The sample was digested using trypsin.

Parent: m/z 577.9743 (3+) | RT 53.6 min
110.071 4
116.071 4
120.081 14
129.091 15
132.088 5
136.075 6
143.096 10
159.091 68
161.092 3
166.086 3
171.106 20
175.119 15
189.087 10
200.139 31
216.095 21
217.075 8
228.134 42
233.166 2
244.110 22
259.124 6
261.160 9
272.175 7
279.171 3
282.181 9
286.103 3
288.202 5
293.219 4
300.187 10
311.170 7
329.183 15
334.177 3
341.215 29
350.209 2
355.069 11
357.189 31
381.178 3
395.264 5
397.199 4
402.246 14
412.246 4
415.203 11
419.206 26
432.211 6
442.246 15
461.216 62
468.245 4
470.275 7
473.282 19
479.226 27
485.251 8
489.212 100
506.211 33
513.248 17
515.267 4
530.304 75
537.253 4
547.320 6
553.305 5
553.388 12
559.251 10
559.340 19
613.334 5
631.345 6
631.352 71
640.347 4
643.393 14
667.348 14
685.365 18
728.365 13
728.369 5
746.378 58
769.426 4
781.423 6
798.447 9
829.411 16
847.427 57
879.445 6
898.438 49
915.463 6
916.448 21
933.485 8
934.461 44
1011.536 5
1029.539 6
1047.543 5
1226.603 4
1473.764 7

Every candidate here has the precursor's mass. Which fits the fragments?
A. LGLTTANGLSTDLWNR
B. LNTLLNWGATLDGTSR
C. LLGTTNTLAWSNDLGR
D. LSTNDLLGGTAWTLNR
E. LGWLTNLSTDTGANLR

Answer E: LGWLTNLSTDTGANLR. A count of matched b and y ions gives 2 for A, 3 for B, 1 for C, 2 for D and 14 for E.

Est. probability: 99%
Annotation:
159.09,imm W
161.09,internal ST-CO
175.12,y1+
189.09,internal ST
200.14,internal NL-CO
228.13,internal NL
288.20,y2+
311.17,internal LTN-H2O
329.18,internal LTN
357.19,b3+
402.25,y3+
470.28,b4+
473.28,y4+
515.27,y10-H2O++
530.30,y5+
631.35,y6+
667.35,b6-H2O+
685.37,b6+
728.37,y7-H2O+
746.38,y7+
781.42,b7-NH3+
798.45,b7+
829.41,y8-H2O+
847.43,y8+
916.45,y9-H2O+
934.46,y9+
1029.54,y10-H2O+
1047.54,y10+